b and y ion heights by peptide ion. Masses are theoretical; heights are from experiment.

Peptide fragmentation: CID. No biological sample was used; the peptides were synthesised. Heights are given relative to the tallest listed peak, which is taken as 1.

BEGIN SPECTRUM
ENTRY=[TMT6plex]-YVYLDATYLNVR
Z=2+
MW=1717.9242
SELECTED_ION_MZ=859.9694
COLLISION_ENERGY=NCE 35
M/Z | norm. int. | annotation
836.462 | 1.000 | y7
883.476 | 0.740 | b5
1227.637 | 0.450 | y10
1326.705 | 0.350 | y11
393.234 | 0.250 | b1
492.302 | 0.250 | b2
655.365 | 0.250 | b3
951.489 | 0.240 | y8
1064.573 | 0.230 | y9
768.449 | 0.170 | b4
1055.561 | 0.120 | b7
954.513 | 0.100 | b6
765.425 | 0.070 | y6
1331.708 | 0.060 | b9
664.378 | 0.050 | y5
1445.751 | 0.050 | b10
1218.624 | 0.040 | b8
1544.820 | 0.040 | b11
501.314 | 0.030 | y4
388.230 | 0.010 | y3
END SPECTRUM

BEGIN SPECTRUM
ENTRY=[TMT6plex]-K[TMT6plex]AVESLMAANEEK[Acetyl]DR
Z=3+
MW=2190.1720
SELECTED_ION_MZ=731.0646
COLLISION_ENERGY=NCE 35
M/Z | norm. int. | annotation
543.850 | 1.000 | b6²⁺
609.370 | 0.910 | b7²⁺
644.889 | 0.860 | b8²⁺
487.731 | 0.540 | y8²⁺
680.407 | 0.380 | b9²⁺
974.454 | 0.380 | y8
903.417 | 0.350 | y7
1009.037 | 0.290 | b14²⁺
832.380 | 0.230 | y6
1105.494 | 0.200 | y9
801.950 | 0.190 | b11²⁺
866.471 | 0.170 | b12²⁺
443.792 | 0.160 | b4²⁺
379.270 | 0.140 | b3²⁺
589.294 | 0.140 | y4
329.736 | 0.090 | b2²⁺
460.251 | 0.080 | y3
718.337 | 0.080 | y5
886.576 | 0.080 | b4
802.883 | 0.070 | y14²⁺
951.524 | 0.060 | b13²⁺
973.608 | 0.050 | b5
1086.692 | 0.050 | b6
1305.610 | 0.050 | y11
757.534 | 0.040 | b3
1218.578 | 0.040 | y10
294.218 | 0.030 | b1²⁺
587.428 | 0.030 | b1
658.465 | 0.030 | b2
1217.733 | 0.030 | b7
1434.653 | 0.030 | y12
290.146 | 0.020 | y2
1288.770 | 0.020 | b8
653.309 | 0.010 | y11²⁺
END SPECTRUM

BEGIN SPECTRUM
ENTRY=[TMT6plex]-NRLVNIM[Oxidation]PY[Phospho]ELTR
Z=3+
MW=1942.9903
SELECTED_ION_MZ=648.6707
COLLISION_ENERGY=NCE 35
M/Z | norm. int. | annotation
543.818 | 1.000 | b7²⁺
470.301 | 0.980 | b6²⁺
858.376 | 0.960 | y6
616.773 | 0.400 | y9²⁺
413.758 | 0.330 | b5²⁺
613.398 | 0.180 | b3
1005.411 | 0.180 | y7
778.381 | 0.160 | b10²⁺
834.923 | 0.140 | b11²⁺
826.510 | 0.130 | b5
429.691 | 0.120 | y6²⁺
939.594 | 0.110 | b6
356.737 | 0.100 | b4²⁺
885.447 | 0.100 | b12²⁺
389.251 | 0.090 | y3
592.345 | 0.090 | b8²⁺
276.167 | 0.060 | y2
1086.629 | 0.050 | b7
250.661 | 0.040 | b2²⁺
666.307 | 0.040 | y10²⁺
712.467 | 0.040 | b4
713.859 | 0.040 | b9²⁺
307.203 | 0.020 | b3²⁺
500.314 | 0.020 | b2
503.209 | 0.020 | y7²⁺
518.293 | 0.020 | y4
559.751 | 0.020 | y8²⁺
761.323 | 0.020 | y5
800.899 | 0.020 | y12²⁺
1118.495 | 0.020 | y8
344.213 | 0.010 | b1
722.849 | 0.010 | y11²⁺
1232.538 | 0.010 | y9
END SPECTRUM

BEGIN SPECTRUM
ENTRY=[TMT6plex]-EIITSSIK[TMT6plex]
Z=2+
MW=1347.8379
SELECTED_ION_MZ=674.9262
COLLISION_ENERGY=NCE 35
M/Z | norm. int. | annotation
764.472 | 1.000 | y5
877.556 | 0.790 | y6
472.297 | 0.760 | b2
585.381 | 0.720 | b3
359.213 | 0.660 | b1
376.276 | 0.630 | y1
990.640 | 0.550 | y7
663.424 | 0.420 | y4
576.392 | 0.270 | y3
489.360 | 0.240 | y2
686.429 | 0.200 | b4
860.493 | 0.200 | b6
773.461 | 0.170 | b5
973.577 | 0.130 | b7
332.216 | 0.030 | y4²⁺
495.823 | 0.020 | y7²⁺
END SPECTRUM

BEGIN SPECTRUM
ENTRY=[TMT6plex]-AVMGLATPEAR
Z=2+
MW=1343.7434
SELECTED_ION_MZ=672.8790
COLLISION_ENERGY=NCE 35
M/Z | norm. int. | annotation
873.507 | 1.000 | b7
1099.602 | 0.890 | b9
246.156 | 0.730 | y2
945.482 | 0.720 | y9
814.442 | 0.660 | y8
772.459 | 0.630 | b6
400.276 | 0.580 | b2
701.422 | 0.520 | b5
301.207 | 0.480 | b1
1044.551 | 0.470 | y10
531.316 | 0.460 | b3
588.338 | 0.390 | b4
644.336 | 0.260 | y6
472.251 | 0.210 | y4
757.420 | 0.150 | y7
1170.639 | 0.130 | b10
573.299 | 0.120 | y5
473.245 | 0.060 | y9²⁺
970.559 | 0.010 | b8
END SPECTRUM

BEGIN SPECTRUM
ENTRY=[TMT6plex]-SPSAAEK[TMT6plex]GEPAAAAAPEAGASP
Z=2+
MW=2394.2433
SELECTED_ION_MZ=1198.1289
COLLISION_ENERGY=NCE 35
M/Z | norm. int. | annotation
1140.597 | 1.000 | b21²⁺
884.486 | 0.780 | b15²⁺
1097.081 | 0.610 | b20²⁺
1767.964 | 0.320 | b15
848.967 | 0.300 | b14²⁺
1315.726 | 0.290 | b9
997.533 | 0.260 | b17²⁺
1033.052 | 0.250 | b18²⁺
1061.563 | 0.220 | b19²⁺
813.449 | 0.180 | b13²⁺
628.294 | 0.120 | y7
1696.927 | 0.120 | b14
1554.853 | 0.110 | b12
777.930 | 0.090 | b12²⁺
1625.890 | 0.090 | b13
1080.532 | 0.070 | y13
1129.662 | 0.070 | b7
1483.816 | 0.050 | b11
933.012 | 0.040 | b16²⁺
699.331 | 0.030 | y8
742.411 | 0.030 | b11²⁺
772.404 | 0.030 | b6
983.479 | 0.030 | y12
572.324 | 0.020 | b4
643.361 | 0.020 | b5
1040.031 | 0.020 | y21²⁺
1623.854 | 0.020 | y16
1186.683 | 0.010 | b8
1412.779 | 0.010 | b10
1752.897 | 0.010 | y17
END SPECTRUM